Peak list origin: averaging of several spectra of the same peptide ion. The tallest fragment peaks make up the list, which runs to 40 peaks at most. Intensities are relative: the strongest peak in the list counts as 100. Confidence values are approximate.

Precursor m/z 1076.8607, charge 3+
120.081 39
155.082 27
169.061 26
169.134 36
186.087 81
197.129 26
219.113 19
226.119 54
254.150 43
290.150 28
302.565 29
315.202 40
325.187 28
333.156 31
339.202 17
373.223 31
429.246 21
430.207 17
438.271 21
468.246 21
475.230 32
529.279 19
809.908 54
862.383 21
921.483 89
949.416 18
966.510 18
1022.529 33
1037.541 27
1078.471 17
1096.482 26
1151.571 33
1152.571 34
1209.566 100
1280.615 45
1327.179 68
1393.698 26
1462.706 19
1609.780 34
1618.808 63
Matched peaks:
- imm F, 120.081
- b2-NH3, 169.061
- b2, 186.087
- int PGA, 226.119
- int PVG, 254.150
- y3, 315.202
- int PGAL, 339.202
- int PGALE, 468.246
- b7, 862.383
- b8, 949.416
- b9-H2O, 1078.471
- b9, 1096.482
- b10, 1209.566
- b13, 1462.706
- b14, 1609.780
Sequences that fit:
#1 GQYFTHQSFLPVGFPGALEETPFTFN[Deamidated]PAK: 0.85
Modified residues: deamidation on N26 | Chemical formula: C154H214N34O43 | Monoisotopic mass: 3227.5604 Da | Bond coverage: 8 of 28 | Order not fixed by the main ion series: G1-Q2, Y3-Q7, P11-G13, P15-N26, P27-K29

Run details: Source organism: Escherichia coli. Acquired with HCD fragmentation.